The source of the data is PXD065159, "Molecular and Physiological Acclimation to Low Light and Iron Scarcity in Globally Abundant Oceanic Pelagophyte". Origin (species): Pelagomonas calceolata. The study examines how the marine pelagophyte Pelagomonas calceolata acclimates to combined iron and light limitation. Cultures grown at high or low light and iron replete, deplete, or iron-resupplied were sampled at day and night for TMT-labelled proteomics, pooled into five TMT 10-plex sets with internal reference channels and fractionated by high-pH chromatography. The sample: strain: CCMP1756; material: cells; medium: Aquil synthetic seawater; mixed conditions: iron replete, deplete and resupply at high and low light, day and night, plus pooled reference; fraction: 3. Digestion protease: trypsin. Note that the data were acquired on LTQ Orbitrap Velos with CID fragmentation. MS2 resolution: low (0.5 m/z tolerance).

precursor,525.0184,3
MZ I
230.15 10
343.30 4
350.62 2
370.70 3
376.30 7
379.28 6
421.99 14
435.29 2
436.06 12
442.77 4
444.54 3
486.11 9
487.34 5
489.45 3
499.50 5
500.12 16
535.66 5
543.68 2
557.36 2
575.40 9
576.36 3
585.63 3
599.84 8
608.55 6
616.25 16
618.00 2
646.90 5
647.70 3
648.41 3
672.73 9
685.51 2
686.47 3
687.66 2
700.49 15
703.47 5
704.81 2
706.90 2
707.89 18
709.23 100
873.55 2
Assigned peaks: 376.30 is y1+ +K(+229.16), 575.40 is y3+ +AQ, 703.47 is y4+ +Q, 873.55 is y6+ +GL, 616.25 is y7++ +K(+229.16), 343.30 is b1+ +(+229.16)-I, 700.49 is b2+ +K(+229.16), 379.28 is b3++ +G, 436.06 is b4++ +L, 500.12 is b5++ +Q, 599.84 is b7++ +AQ, 557.36 is y3-H2O+, 686.47 is y4-NH3+, 576.36 is y3+ iso1
Best hit: (+229.16)-IK(+229.16)GLQAQK(+229.16) (confidence 0.99)
Elemental formula: C63[13C]12H132N15[15N]3O17 | Precursor error: +0.1 ppm | Explained intensity: 32% | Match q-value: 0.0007 | Measured neutral mass: 1572.033 Da | Residues the ladder does not order: A6-Q7